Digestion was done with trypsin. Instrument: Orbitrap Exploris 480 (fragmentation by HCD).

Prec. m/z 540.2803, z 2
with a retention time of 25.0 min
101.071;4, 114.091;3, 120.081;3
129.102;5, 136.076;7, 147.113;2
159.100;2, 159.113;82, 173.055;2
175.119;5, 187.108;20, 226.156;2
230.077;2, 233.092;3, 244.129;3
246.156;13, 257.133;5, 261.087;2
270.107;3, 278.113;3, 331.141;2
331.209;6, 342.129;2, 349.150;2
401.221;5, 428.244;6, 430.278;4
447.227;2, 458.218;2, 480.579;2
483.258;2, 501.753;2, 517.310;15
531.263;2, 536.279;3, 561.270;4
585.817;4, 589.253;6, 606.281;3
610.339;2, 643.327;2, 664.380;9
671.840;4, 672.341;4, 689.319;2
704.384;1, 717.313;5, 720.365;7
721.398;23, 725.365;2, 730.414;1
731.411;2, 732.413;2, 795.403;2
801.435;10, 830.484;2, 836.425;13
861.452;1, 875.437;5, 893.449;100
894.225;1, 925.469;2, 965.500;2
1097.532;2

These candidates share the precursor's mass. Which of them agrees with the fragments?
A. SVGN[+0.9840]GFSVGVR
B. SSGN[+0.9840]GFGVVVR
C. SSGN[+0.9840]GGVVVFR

A. Matched b and y ions: 11 for A, 1 for B and 1 for C.

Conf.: secure, 99%
What each peak is: y9 = 893.449, a2 = 159.113, y7 = 721.398, b2 = 187.108, y5 = 517.310, y8 = 836.425, y6 = 664.380, y3 = 331.209, y9-H2O = 875.437, y1 = 175.119, y4 = 430.278, Imm-F = 120.081, b3 = 244.129, GN[+0.9840] internal = 173.055, y9++ = 447.227, GN[+0.9840]G internal = 230.077, b4-NH3 = 342.129